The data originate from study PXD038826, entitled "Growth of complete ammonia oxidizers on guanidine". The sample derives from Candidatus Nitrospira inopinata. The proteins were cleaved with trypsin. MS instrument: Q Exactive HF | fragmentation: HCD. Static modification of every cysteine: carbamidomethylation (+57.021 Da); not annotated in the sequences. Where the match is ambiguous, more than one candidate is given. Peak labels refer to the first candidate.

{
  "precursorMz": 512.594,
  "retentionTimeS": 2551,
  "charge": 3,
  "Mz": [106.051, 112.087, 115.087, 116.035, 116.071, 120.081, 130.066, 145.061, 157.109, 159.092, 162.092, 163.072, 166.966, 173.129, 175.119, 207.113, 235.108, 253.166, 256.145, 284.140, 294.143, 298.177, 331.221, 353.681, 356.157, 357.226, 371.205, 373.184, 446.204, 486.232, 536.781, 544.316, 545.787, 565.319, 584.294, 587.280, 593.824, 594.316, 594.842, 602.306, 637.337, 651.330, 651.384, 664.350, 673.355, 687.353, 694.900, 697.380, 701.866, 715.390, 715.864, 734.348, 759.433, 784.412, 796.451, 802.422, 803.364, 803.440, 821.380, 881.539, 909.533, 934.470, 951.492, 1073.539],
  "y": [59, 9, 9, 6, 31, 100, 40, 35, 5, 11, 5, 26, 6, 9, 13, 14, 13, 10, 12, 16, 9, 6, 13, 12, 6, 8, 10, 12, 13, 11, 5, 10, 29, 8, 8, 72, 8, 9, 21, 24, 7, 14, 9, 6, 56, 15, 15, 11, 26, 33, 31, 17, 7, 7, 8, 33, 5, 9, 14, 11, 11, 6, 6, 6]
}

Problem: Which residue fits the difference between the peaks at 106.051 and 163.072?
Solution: Gap 57.021: glycine (G), residue mass 57.021.

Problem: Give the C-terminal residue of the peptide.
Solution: That is serine (S).

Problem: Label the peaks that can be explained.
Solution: y(1) 106.05, y(2) 163.07, y(4) 446.20, y(5) 602.31, y(6) 715.39, y(7) 802.42, b(3) 373.18, b(5) 587.28, b(5)++ 294.14, b(6) 734.35, b(7) 821.38, b(8) 934.47, b(9)++ 545.79, b(10)++ 594.32, b(11)++ 687.35, b(12)++ 715.86, y(2)-H2O 145.06, y(5)-H2O 584.29, y(6)-H2O 697.38, y(7)-H2O 784.41, b(3)-NH3 356.16, b(7)-H2O 803.36, b(9)-NH3 1073.54, b(9)-H2O++ 536.78, internal-FS-CO 207.11, internal-FS 235.11, internal-PW-CO 256.15, internal-PW 284.14, internal-SLR 357.23, internal-DRV 371.21, internal-DRVD 486.23, imm. R-NH3 112.09, imm. F 120.08, imm. W 159.09

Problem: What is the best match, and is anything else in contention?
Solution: TDRVDFSLRPWGS (confidence 99%)